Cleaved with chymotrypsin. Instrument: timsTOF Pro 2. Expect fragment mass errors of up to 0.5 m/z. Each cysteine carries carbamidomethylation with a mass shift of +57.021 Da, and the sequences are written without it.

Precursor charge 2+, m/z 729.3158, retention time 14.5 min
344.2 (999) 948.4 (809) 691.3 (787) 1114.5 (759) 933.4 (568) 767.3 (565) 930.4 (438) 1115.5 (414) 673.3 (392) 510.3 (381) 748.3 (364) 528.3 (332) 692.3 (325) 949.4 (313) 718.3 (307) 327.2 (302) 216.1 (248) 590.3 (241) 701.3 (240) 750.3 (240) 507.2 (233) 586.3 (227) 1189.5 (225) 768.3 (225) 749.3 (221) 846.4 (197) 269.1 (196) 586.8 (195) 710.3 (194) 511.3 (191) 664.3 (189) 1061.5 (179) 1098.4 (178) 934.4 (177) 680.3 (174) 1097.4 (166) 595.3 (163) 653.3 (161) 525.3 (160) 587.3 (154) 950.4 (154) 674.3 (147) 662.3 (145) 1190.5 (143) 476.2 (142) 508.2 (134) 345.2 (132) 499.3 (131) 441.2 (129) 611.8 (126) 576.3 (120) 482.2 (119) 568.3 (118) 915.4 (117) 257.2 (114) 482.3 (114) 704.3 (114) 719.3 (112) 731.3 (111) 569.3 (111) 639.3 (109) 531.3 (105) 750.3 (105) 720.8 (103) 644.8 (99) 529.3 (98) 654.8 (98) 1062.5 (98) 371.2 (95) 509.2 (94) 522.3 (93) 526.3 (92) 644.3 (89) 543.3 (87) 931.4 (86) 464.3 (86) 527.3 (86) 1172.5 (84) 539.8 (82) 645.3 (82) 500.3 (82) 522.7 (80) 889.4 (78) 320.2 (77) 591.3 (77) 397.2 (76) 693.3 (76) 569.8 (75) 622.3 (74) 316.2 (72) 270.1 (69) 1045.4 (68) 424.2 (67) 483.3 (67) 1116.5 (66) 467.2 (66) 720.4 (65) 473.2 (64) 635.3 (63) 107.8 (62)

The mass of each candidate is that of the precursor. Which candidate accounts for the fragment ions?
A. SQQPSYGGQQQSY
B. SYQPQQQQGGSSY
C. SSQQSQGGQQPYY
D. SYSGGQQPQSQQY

Chosen: A (SQQPSYGGQQQSY).

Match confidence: 0.99
Peak identities:
- 216.1: b2
- 269.1: y2
- 316.2: a3
- 327.2: b3-NH3
- 344.2: b3
- 397.2: y3
- 424.2: b4-NH3
- 441.2: b4
- 507.2: y4-H2O
- 510.3: b5-H2O
- 525.3: y4
- 528.3: b5
- 529.3: b5+i
- 635.3: y5-H2O
- 653.3: y5
- 673.3: b6-H2O
- 691.3: b6
- 692.3: b6+i
- 710.3: y6
- 731.3: b7-NH3
- 748.3: b7
- 750.3: y7-NH3
- 767.3: y7
- 768.3: y7+i
- 915.4: b9-H2O
- 930.4: y8
- 931.4: y8+i
- 933.4: b9
- 934.4: b9+i
- 1061.5: b10
- 1062.5: b10+i
- 1097.4: y10-NH3
- 1114.5: y10
- 1115.5: y10+i
- 1172.5: b11-NH3
- 1189.5: b11
- 1190.5: b11+i